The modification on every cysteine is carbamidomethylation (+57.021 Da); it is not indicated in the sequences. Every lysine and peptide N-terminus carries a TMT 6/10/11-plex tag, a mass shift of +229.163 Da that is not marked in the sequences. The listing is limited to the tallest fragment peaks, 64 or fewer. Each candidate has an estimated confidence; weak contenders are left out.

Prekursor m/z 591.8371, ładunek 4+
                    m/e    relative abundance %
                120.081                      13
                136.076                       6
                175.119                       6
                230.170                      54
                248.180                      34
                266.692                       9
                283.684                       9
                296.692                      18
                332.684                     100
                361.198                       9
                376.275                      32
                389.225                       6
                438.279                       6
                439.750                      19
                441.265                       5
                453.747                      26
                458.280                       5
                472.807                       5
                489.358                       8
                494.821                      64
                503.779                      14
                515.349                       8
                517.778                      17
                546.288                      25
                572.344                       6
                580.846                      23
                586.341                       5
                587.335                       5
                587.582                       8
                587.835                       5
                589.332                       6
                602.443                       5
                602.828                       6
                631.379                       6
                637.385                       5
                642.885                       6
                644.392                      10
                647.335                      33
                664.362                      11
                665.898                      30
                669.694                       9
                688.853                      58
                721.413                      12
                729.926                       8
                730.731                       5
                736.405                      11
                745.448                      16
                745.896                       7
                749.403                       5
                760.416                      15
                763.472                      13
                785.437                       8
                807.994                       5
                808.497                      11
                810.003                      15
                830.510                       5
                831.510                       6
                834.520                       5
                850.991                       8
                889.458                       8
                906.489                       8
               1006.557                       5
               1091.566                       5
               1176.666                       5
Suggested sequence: RYDLEQGLGDLLTERK
Confidence: very strong, 99%
Alternatives: none
Intensity explained: 67%; Backbone bonds with an ion: 10 of 15; From protein: E3 ubiquitin-protein ligase BRE1A (RNF20, Q5VTR2); Species: Homo sapiens
Fragment matches:
Y immonium: 136.076
whole tag: 230.170
y2(2+): 266.692
b3(2+): 332.684
y1: 376.275
b4(2+): 389.225
y5(2+): 438.279
b5(2+): 453.747
y6(2+): 494.821
y2-NH3: 515.349
b6(2+): 517.778
b7(2+): 546.288
y8(2+): 580.846
precursor-H2O(4+): 587.335
precursor-NH3(4+): 587.582
precursor-NH3(4+) M+1: 587.835
b8(2+): 602.828
y9(2+): 637.385
y3-NH3: 644.392
b3-NH3: 647.335
b3: 664.362
y10(2+): 665.898
b10(2+): 688.853
y11-NH3(2+): 721.413
y11(2+): 729.926
b4-NH3: 760.416
y12-H2O(2+): 785.437
y13(2+): 850.991
b5-NH3: 889.458
b5: 906.489
b7: 1091.566

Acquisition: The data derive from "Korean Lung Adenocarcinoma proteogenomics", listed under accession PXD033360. Taxon: Homo sapiens. The proteins were cleaved with trypsin. Data were collected with HCD fragmentation on Q Exactive.